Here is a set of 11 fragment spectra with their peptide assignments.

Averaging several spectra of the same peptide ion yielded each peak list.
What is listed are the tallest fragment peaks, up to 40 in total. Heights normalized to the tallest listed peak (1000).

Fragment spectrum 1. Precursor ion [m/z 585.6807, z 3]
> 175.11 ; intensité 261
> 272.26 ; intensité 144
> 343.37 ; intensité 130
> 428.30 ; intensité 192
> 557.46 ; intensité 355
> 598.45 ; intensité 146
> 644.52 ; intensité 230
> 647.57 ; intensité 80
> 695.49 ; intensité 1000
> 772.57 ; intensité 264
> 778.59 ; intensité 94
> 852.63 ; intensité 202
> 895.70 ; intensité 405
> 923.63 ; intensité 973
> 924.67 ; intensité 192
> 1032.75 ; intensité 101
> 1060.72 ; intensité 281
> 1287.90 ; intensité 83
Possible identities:
* RAVLLLEGAHPSAPPVK: 90%
Residues the ladder does not order: R1-G8, S12-P14, P15-K17
Fragment ions:
272.26 y8-H2O+++
343.37 y3+
598.45 y6+
695.49 y7+
778.59 b7-NH3+
852.63 b8+
923.63 b9+
924.67 b9+ M+1
1032.75 a10+
1060.72 b10+

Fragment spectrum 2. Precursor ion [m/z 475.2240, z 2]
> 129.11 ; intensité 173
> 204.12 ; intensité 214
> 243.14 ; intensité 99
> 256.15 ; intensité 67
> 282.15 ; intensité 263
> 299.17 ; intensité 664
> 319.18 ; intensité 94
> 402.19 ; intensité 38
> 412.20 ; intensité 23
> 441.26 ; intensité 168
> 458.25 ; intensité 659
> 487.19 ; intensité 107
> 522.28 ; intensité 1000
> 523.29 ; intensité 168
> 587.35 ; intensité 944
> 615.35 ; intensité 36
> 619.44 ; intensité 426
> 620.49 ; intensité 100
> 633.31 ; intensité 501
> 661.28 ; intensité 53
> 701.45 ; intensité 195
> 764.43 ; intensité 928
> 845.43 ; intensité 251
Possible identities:
* NAIEGM(+15.99)NGK: 99%
Residues the ladder does not order: N1-A2, G5-N7, G8-K9
Fragment ions:
129.11 y1-H2O+
204.12 y2+
282.15 b3-NH3+
299.17 b3+
522.28 y5+
523.29 y5+ M+1
615.35 b6-NH3+
764.43 y7+

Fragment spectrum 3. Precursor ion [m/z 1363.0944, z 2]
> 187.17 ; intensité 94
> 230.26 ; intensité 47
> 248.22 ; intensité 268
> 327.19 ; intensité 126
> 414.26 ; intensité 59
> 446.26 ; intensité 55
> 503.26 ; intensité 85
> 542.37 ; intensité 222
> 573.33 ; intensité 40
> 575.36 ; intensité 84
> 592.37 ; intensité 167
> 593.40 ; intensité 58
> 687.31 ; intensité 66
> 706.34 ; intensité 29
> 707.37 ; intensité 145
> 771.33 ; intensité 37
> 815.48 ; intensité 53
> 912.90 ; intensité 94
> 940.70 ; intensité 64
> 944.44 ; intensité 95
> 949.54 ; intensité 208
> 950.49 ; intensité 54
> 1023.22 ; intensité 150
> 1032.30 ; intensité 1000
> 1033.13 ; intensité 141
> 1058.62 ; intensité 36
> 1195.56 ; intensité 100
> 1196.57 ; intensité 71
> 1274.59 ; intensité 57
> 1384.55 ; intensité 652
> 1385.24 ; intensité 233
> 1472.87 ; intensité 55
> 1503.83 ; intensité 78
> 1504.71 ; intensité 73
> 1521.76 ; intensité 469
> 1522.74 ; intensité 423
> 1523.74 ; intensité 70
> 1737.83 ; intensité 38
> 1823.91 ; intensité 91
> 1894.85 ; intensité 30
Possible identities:
* MDVDSDPAASSKPTQMDLEDQTDTK: 90%
Residues the ladder does not order: M1-D6, P7-A8, S10-K12, P13-Q15, M16-D17, L18-E19, Q21-D23, T24-K25
Fragment ions:
230.26 y2-H2O+
248.22 y2+
446.26 y4-H2O+
575.36 y5-NH3+
592.37 y5+
593.40 y5+ M+1
707.37 y6+
912.90 y16++
949.54 y8+
950.49 y8+ M+1
1023.22 y19-H2O++
1032.30 y19++
1195.56 y10+
1196.57 y10+ M+1
1384.55 b14-H2O+
1503.83 y13-H2O+
1521.76 y13+
1522.74 y13+ M+1
1823.91 y16+
1894.85 y17+

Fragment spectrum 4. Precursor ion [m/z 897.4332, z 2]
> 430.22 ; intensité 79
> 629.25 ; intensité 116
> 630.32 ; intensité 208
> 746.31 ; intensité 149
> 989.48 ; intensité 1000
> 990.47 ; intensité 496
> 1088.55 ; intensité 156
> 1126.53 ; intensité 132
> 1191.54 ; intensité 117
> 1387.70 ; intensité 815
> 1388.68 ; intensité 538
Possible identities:
* NYEPSDVPFDISSVPK: 90%
Residues the ladder does not order: N1-E3, P4-D6, P8-D10, I11-S12, S13-K16
Fragment ions:
430.22 y4+
630.32 y6+
989.48 y9+
990.47 y9+ M+1
1088.55 y10+
1387.70 y13+
1388.68 y13+ M+1

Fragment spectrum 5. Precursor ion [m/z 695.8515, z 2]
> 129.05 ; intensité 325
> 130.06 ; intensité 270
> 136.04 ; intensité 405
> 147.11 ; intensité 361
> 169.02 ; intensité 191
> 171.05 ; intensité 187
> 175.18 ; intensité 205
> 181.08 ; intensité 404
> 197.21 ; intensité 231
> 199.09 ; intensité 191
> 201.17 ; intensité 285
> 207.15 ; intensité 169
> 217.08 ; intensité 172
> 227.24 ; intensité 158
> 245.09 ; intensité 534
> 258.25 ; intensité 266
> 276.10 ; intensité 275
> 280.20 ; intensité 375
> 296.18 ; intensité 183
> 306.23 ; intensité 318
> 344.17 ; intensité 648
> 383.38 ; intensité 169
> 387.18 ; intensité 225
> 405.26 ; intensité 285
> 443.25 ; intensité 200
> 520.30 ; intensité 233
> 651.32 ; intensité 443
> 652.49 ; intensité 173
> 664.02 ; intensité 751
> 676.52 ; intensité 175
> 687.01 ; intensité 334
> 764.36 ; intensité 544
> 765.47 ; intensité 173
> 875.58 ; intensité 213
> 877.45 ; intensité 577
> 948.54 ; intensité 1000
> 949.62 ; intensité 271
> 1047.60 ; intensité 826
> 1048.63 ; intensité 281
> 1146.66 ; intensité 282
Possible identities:
* M(+15.99)PVVALLMDEEK: 99%
Residues the ladder does not order: M1-P2
Fragment ions:
129.05 y1-H2O+
147.11 y1+
217.08 a2+
227.24 b2-H2O+
245.09 b2+
258.25 y2-H2O+
276.10 y2+
344.17 b3+
387.18 y3-H2O+
405.26 y3+
443.25 b4+
520.30 y4+
651.32 y5+
652.49 y5+ M+1
687.01 p-H2O++
764.36 y6+
765.47 y6+ M+1
877.45 y7+
948.54 y8+
949.62 y8+ M+1
1047.60 y9+
1048.63 y9+ M+1
1146.66 y10+

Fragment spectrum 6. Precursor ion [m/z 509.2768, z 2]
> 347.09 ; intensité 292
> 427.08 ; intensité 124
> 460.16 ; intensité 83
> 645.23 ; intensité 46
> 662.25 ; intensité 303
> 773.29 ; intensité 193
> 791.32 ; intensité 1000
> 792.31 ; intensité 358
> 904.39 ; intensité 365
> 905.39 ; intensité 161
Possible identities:
* LLEDSLAEK: 99%
Residues the ladder does not order: D4-S5, A7-K9
Fragment ions:
347.09 y3+
460.16 y4+
645.23 y6-NH3+
662.25 y6+
773.29 y7-H2O+
791.32 y7+
792.31 y7+ M+1
904.39 y8+
905.39 y8+ M+1

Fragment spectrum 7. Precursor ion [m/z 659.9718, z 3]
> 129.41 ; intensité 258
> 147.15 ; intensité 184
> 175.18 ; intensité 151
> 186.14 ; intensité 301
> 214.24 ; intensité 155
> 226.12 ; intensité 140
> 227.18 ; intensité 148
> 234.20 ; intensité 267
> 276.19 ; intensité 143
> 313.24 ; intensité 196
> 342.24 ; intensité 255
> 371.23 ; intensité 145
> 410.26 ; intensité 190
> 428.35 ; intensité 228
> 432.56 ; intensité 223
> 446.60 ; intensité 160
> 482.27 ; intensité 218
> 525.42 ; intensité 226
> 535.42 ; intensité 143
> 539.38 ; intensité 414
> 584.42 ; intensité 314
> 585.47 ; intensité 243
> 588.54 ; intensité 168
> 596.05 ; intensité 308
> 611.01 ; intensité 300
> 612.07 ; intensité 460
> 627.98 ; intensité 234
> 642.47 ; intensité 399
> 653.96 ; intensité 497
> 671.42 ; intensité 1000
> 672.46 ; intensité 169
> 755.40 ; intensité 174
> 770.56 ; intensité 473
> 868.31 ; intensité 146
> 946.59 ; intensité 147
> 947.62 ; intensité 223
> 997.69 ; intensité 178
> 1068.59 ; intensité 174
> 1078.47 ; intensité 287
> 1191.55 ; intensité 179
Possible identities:
* QDDQDNGHANIVSGVGHSK: 99%
Residues the ladder does not order: Q1-D2, D3-H8, N10-I11, G14-V15
Fragment ions:
147.15 y1+
186.14 y3++
226.12 b2-H2O+
227.18 b2-NH3+
234.20 y2+
342.24 b3-NH3+
371.23 y3+
410.26 y4-H2O+
428.35 y4+
482.27 b9-H2O++
539.38 b10-H2O++
584.42 y6+
596.05 b11-H2O++
653.96 p-H2O+++
671.42 y7+
672.46 y7+ M+1
755.40 b7-H2O+
770.56 y8+
868.31 y17++
997.69 y10+
1068.59 y11+
1078.47 b10-NH3+
1191.55 b11-NH3+

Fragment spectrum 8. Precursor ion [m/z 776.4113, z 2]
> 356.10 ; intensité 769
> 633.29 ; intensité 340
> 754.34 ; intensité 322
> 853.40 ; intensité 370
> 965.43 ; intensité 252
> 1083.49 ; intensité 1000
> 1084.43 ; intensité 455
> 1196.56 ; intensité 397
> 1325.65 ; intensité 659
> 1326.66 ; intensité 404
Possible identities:
* LIEITETEESLFK: 90%
Residues the ladder does not order: T5-E6, T7-K13
Fragment ions:
356.10 b3+
853.40 y7+
965.43 y8-NH3+
1083.49 y9+
1084.43 y9+ M+1
1196.56 y10+
1325.65 y11+
1326.66 y11+ M+1

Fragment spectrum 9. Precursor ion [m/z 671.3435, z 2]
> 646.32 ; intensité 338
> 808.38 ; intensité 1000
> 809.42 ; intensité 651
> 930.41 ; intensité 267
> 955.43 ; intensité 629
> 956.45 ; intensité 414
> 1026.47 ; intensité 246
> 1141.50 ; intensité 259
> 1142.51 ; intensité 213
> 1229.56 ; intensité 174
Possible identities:
* LSDAFYVGQSVR: 90%
Residues the ladder does not order: L1-S2, Y6-R12
Fragment ions:
808.38 y7+
809.42 y7+ M+1
955.43 y8+
956.45 y8+ M+1
1026.47 y9+
1141.50 y10+
1142.51 y10+ M+1

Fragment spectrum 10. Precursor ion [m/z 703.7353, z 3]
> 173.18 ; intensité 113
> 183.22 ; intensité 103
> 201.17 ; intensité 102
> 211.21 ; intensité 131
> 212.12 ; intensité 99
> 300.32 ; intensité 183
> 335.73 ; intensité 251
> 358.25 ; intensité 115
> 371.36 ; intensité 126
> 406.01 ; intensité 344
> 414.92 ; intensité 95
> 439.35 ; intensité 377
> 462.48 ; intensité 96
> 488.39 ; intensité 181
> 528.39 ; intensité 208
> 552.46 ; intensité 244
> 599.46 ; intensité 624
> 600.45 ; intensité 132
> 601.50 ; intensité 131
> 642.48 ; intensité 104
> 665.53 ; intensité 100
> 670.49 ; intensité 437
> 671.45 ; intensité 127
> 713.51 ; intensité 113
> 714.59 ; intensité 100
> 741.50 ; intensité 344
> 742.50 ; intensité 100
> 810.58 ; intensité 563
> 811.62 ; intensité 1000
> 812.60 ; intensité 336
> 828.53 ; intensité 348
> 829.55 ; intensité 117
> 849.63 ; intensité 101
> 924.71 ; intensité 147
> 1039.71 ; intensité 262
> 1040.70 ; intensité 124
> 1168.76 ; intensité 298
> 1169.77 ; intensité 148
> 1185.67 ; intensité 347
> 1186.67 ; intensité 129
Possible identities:
* RAASAAAAASLEDLPLIDIIK: 99%
Residues the ladder does not order: R1-A6, D18-K21
Fragment ions:
211.21 b2-NH3+
300.32 b7++
335.73 b8++
371.36 b9++
406.01 b10-H2O++
414.92 b10++
439.35 b5-H2O+
462.48 b11-H2O++
488.39 y4+
528.39 b6+
599.46 b7+
600.45 b7+ M+1
601.50 y5+
642.48 a8+
670.49 b8+
671.45 b8+ M+1
713.51 a9+
714.59 y6+
741.50 b9+
742.50 b9+ M+1
811.62 y7+
812.60 y7+ M+1
828.53 b10+
829.55 b10+ M+1
924.71 y8+
1039.71 y9+
1040.70 y9+ M+1
1168.76 y10+
1169.77 y10+ M+1
1185.67 b13+
1186.67 b13+ M+1

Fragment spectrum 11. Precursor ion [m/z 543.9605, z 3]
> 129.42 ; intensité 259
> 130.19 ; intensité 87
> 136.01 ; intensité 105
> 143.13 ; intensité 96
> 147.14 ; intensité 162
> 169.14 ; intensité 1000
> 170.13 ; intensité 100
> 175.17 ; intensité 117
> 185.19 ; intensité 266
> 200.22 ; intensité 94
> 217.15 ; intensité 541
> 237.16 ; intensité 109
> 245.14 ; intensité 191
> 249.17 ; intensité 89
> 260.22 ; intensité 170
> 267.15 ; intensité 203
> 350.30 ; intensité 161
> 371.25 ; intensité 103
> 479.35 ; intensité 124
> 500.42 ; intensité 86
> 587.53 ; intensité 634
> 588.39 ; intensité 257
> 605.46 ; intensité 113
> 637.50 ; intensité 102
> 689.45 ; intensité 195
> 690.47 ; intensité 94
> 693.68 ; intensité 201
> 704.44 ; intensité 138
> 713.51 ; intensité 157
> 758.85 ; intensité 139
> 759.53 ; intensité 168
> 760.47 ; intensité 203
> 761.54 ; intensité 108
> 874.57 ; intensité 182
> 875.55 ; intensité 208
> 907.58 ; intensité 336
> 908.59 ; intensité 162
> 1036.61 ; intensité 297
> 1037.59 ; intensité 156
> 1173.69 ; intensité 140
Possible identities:
* LMLVHEFATAQELK: 99%
Residues the ladder does not order: L3-V4, A10-E12
Fragment ions:
147.14 y1+
217.15 a2+
245.14 b2+
260.22 y2+
371.25 y3-H2O+
500.42 y4-NH3+ or y13-H2O+++
587.53 y10++
588.39 y5+
689.45 y6+
690.47 y6+ M+1
693.68 y12++
758.85 y13++
760.47 y7+
761.54 y7+ M+1
907.58 y8+
908.59 y8+ M+1
1036.61 y9+
1037.59 y9+ M+1
1173.69 y10+

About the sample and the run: Species sampled: Zea mays. Note that fragmentation was by HCD. Low-resolution MS/MS; allow 0.5 m/z on fragment masses.